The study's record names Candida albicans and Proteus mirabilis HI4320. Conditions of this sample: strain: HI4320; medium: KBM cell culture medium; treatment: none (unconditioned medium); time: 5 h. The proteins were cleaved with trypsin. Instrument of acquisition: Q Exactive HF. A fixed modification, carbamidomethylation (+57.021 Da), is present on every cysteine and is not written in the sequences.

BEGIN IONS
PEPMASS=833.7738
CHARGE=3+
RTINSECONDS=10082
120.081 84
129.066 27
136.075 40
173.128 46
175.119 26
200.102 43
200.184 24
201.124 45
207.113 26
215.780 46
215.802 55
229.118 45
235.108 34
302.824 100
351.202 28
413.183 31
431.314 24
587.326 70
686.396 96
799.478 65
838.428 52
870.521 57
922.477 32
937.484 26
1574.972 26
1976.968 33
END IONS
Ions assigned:
mz,ion
175.119,y1
587.326,y5
686.396,y6
799.478,y7
870.521,y8
235.108,b2
207.113,a2
413.183,PWE internal
136.075,imm Y
Likeliest peptide: YAGSPWELGLVEAQQALVANNLR
Match confidence: 90%
Next best: none
PTMs: none; Chemical formula: C112H175N31O34; Precursor mass error: +3.1 ppm; Intensity explained: 38%; Bonds covered: 6 of 22; Protein: Glutamate synthase [NADPH] large chain (gltB, B4EXM7); Residues: 1039-1061